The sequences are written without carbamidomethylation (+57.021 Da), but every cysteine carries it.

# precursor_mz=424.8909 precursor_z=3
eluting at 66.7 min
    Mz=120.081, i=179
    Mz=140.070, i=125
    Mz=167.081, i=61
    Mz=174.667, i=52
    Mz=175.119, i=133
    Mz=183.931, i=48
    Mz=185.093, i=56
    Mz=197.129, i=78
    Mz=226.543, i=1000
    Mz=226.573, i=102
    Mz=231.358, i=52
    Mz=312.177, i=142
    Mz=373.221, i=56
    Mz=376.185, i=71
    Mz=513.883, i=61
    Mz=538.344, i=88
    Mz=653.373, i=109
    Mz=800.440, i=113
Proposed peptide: ETEIFDLIHR
Estimated confidence: confident
PTMs: none
Calculated monoisotopic mass: 1271.6510 Da
Mass error: -0.1 ppm
Explained intensity: 33%
Bond coverage: 5 of 9
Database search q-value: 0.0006
Neutral mass: 1271.651 Da
Residues whose order the peaks leave open: E1-I4
Assigned peaks:
imm. F 120.081
y1 175.119
y2 312.177
IFD internal 376.185
y4 538.344
y5 653.373
y6 800.440

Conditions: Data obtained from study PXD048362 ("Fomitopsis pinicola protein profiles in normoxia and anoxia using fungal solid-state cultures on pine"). organism=Fomitopsis pinicola. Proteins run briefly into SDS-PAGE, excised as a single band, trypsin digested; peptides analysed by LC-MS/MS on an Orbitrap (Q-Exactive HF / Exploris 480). Protein cleavage by trypsin. Instrument of acquisition: Orbitrap Exploris 480.